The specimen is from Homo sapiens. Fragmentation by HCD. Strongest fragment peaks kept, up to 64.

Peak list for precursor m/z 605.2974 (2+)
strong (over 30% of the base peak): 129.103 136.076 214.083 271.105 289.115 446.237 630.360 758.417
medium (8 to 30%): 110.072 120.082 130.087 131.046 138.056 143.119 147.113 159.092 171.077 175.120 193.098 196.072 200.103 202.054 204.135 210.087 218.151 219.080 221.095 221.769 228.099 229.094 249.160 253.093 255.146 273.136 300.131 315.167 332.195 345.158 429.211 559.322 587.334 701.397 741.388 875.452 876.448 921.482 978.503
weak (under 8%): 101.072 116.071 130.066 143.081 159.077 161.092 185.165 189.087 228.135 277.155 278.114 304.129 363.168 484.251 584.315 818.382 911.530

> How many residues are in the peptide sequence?
A total of 12 residues.

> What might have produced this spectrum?
(+43.01)-STGYGAAINNAK (near certain)

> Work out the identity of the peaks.
129.103 (y1-18) | 130.087 (y1-17) | 131.046 (b1) | 136.076 (imm. Y) | 143.081 (int(AA)) | 147.113 (y1) | 159.077 (int(TG)) | 193.098 (int(GY-28)) | 200.103 (int(GAA)) | 214.083 (b2-18) | 218.151 (y2) | 221.095 (int(GY)) | 228.135 (int(IN)) | 229.094 (int(NN)) | 271.105 (b3-18) | 278.114 (int(GYG)) | 289.115 (b3) | 300.131 (int(NNA)) | 315.167 (y3-17) | 332.195 (y3) | 363.168 (int(YGAA)) | 429.211 (y4-17) | 446.237 (y4) | 559.322 (y5) | 630.360 (y6) | 701.397 (y7) | 741.388 (y8-17) | 758.417 (y8) | 921.482 (y9) | 978.503 (y10)

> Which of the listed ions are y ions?
y1, y2, y3, y4, y5, y6, y7, y8, y9 and y10.